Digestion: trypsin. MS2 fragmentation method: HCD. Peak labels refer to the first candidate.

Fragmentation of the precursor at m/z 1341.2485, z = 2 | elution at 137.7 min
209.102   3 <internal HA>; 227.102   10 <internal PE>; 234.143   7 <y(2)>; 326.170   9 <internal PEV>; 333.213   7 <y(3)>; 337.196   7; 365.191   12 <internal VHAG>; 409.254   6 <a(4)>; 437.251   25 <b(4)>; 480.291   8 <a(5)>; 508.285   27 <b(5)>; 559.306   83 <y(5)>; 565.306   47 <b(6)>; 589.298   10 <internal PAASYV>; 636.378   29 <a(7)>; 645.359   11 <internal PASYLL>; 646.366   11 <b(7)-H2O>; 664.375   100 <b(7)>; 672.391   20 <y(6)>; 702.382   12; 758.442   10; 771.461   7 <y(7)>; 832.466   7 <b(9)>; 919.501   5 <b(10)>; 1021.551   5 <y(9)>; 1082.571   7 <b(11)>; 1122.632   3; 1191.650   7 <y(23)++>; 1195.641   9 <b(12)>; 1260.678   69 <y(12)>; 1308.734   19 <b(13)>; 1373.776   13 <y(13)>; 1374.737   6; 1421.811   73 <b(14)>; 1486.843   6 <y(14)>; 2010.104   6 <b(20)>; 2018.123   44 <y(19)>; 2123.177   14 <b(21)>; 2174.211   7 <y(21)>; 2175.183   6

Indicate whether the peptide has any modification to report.
No modification to report.

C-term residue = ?
K = lysine.

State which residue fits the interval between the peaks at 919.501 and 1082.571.
The residue mass of tyrosine (Y) is 163.063, which matches the gap of 163.070.

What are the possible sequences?
SLVHAGVPASYLLIPAASYVLPEVSK
Probability correct: 99%
Also possible: none found

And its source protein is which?
Translation initiation factor eIF2B subunit delta (EIF2B4, Q9UI10), residues 375 to 400.